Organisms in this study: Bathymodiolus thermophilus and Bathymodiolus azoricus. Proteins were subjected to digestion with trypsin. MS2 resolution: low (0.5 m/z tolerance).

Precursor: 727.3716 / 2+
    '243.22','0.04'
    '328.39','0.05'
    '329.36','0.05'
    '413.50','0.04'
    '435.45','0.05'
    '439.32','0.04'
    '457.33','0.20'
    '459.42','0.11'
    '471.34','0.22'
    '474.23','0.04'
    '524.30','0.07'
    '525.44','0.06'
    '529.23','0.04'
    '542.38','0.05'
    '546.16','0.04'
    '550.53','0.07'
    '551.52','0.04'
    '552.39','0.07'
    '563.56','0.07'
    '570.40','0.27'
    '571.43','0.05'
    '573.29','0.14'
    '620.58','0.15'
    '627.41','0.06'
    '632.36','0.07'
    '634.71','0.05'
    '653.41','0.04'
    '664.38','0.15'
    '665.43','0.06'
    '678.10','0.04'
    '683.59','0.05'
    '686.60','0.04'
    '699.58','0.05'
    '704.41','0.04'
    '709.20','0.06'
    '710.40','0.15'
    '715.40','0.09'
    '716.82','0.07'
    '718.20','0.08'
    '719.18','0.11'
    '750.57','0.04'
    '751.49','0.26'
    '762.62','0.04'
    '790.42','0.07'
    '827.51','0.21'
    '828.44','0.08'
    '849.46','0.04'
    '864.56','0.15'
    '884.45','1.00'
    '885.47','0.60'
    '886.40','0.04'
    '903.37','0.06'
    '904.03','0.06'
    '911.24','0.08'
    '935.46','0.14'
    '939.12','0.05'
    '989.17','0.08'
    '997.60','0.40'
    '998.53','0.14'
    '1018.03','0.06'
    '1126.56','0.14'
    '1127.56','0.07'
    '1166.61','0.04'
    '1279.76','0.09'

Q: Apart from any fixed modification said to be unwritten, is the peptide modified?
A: No, none to report.

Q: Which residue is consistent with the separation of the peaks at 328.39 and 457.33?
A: Gap 128.94: glutamate (E), residue mass 129.04.

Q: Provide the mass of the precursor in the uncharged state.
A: 1452.729 Da = 2 × (m/z − 1.00728).

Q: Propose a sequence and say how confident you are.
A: VDIELGYNDFIR
Match confidence: 99%

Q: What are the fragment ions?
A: 328.39: b3 | 435.45: y3 | 439.32: b4-H2O | 457.33: b4 | 542.38: a5 | 552.39: b5-H2O | 570.40: b5 | 571.43: b5 isotope | 620.58: y10++ | 627.41: b6 | 664.38: y5 | 665.43: y5 isotope | 678.10: y11++ | 718.20: prec-H2O++ | 790.42: b7 | 827.51: y6 | 828.44: y6 isotope | 884.45: y7 | 885.47: y7 isotope | 997.60: y8 | 998.53: y8 isotope | 1126.56: y9 | 1127.56: y9 isotope | 1166.61: b10 | 1279.76: b11